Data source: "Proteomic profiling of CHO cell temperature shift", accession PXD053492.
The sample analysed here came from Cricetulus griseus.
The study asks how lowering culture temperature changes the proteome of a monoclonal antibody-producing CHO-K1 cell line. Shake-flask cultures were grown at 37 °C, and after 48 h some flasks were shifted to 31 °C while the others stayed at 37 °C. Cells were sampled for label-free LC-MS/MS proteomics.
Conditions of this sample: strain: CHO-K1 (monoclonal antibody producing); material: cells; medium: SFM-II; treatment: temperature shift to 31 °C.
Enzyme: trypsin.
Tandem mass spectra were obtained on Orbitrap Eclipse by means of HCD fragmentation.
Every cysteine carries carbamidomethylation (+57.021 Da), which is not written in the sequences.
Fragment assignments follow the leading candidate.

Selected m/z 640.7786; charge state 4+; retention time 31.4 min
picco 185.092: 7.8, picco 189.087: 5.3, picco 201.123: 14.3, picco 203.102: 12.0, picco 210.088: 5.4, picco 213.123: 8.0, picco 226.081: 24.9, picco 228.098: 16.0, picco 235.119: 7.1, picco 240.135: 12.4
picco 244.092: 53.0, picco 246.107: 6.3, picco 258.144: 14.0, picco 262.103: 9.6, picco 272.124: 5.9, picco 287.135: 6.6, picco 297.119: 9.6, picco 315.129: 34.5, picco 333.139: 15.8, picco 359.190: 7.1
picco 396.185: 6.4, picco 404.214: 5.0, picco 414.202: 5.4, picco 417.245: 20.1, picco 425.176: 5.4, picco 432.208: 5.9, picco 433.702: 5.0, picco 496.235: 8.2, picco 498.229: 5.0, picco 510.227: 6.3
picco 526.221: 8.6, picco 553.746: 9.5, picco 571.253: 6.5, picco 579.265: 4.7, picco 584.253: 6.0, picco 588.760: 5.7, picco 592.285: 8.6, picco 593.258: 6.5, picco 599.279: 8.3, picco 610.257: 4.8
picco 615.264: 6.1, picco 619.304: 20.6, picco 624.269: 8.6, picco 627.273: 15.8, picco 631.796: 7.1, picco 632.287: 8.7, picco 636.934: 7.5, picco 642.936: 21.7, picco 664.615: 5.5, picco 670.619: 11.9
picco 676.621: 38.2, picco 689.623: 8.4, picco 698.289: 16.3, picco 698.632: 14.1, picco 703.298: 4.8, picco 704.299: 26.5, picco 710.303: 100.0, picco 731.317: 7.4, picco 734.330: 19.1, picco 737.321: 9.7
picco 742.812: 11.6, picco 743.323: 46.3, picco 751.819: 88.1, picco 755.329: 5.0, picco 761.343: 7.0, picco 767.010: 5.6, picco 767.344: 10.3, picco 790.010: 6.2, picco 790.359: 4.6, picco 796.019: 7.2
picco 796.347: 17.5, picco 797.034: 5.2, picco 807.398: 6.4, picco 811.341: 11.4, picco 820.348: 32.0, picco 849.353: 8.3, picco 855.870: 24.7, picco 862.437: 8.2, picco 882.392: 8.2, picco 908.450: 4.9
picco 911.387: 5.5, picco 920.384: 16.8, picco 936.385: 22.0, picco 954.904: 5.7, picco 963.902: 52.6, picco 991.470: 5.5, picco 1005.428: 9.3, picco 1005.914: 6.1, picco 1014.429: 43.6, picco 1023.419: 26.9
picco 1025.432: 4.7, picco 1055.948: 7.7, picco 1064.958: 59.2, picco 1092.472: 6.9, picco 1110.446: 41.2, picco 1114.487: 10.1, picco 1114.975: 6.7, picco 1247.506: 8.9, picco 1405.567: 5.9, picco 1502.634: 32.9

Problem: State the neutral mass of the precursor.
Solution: From (m/z − 1.00728) × 4 we get 2559.085 Da.

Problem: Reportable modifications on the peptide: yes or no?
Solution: No reportable modification.

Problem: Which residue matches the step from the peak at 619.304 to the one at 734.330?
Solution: That is a gap of 115.026, so it matches aspartate (D) (residue mass 115.027).

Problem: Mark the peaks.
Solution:
417.245  y3
619.304  y5
734.330  y6
849.353  y7
425.176  y7²⁺
936.385  y8
1023.419  y9
1110.446  y10
1247.506  y11
624.269  y11²⁺
1405.567  y13
703.298  y13²⁺
1502.634  y14
751.819  y14²⁺
820.348  y15²⁺
855.870  y16²⁺
920.384  y17²⁺
963.902  y18²⁺
642.936  y18³⁺
1014.429  y19²⁺
676.621  y19³⁺
1064.958  y20²⁺
710.303  y20³⁺
1114.487  y21²⁺
743.323  y21³⁺
767.010  y22³⁺
796.019  y23³⁺
262.103  b3
333.139  b4
432.208  b5
571.253  b18³⁺
287.135  y2-NH3
1005.428  y9-H2O
615.264  y11-H2O²⁺
742.812  y14-H2O²⁺
811.341  y15-H2O²⁺
911.387  y17-H2O²⁺
954.904  y18-H2O²⁺
1055.948  y20-H2O²⁺
244.092  b3-H2O
315.129  b4-H2O
414.202  b5-H2O
1005.914  b21-H2O²⁺
404.214  a5
185.092  int PS
189.087  int TS
201.123  int VT
203.102  int TT
228.098  int SSA-H2O
235.119  int HP
240.135  int SAV-H2O
246.107  int SSA
258.144  int SAV
359.190  int SAVT
767.344  y22³⁺ iso1
796.347  y23³⁺ iso1

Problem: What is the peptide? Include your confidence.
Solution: SSSAVTTSEAHPSAHSSSDDSDLER
Conf.: 0.99
Not ruled out: none found